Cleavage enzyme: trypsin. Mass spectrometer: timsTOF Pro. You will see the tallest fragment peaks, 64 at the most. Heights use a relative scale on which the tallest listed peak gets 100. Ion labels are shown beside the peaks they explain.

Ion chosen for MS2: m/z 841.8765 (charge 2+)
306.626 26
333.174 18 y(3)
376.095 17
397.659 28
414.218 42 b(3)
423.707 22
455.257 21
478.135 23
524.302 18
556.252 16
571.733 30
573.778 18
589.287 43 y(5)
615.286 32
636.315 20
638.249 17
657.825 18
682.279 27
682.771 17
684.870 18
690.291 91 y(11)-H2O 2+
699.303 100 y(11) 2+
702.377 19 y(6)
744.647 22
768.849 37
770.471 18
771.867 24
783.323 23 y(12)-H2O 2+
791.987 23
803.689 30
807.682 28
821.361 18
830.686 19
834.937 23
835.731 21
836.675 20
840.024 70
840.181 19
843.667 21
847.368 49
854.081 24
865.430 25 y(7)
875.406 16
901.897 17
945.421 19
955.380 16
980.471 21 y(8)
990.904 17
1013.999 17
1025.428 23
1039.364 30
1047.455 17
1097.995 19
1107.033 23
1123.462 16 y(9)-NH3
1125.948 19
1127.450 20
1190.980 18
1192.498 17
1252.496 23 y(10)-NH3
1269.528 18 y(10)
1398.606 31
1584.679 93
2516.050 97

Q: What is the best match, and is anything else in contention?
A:
1. VWQEC(cam)DYLQQADK (very strong)

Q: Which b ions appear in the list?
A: b3.

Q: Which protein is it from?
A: Kininogen-1-like (LOC113065197, A0A6P6M6M8, Carassius auratus), residues 93 to 105.

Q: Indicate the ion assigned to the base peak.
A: Peak at m/z 699.303, assigned y(11) 2+: the last 11 residues (QECDYLQQADK), charge 2+.